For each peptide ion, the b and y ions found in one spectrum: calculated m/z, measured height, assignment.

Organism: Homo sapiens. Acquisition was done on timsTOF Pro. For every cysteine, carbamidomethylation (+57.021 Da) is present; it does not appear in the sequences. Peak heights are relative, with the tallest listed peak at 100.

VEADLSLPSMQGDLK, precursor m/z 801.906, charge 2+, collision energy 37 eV
415.182 49 b4
528.266 100 b5
560.304 86 y5
728.383 18 b7
875.429 98 y8
988.513 84 y9
1075.545 20 y10
1374.693 41 y13

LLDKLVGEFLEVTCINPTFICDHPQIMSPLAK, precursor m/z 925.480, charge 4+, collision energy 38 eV
428.287 8 y4
444.255 14 y8++
470.297 38 b4
508.295 25 b9++
564.837 32 b10++
583.381 59 b5
629.358 43 b11++
682.450 36 b6
698.839 45 y12++
729.416 16 b13++
739.471 17 b7
755.381 60 y13++
759.443 20 y7
809.431 36 b14++
828.915 39 y14++
868.514 43 b8
879.439 35 y15++
887.502 20 y8
927.966 100 y16++
984.555 20 y9
984.987 62 y17++
1015.582 23 b9
1041.529 41 y18++
1095.579 14 b19++
1121.545 32 y19++
1128.666 8 b10
1172.068 56 y20++
1221.603 16 y21++
1236.641 23 y11
1257.709 34 b11
1286.124 48 y22++
1342.666 42 y23++
1356.777 37 b12
1396.671 38 y12
1457.825 19 b13
1558.766 44 y27++
1617.856 7 b14

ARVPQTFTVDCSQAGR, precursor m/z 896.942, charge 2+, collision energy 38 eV
552.325 63 b5
678.299 100 y6
793.326 22 y7
901.489 27 b8
1115.584 24 b10

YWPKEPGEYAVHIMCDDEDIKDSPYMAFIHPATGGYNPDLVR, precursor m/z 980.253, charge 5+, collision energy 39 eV
350.150 100 b2
387.271 49 y3
630.323 96 y12++
698.852 60 y13++
704.340 43 b5
755.394 28 y14++
876.457 56 y7
933.479 59 y8
988.937 47 b16++
990.500 37 y9
1046.451 13 b17++
1060.025 85 y19++
1103.541 71 y20++
1161.055 52 y21++
1168.485 41 b19++
1225.027 41 b20++
1259.638 44 y12
1320.626 52 b11
1396.697 27 y13
1509.781 12 y14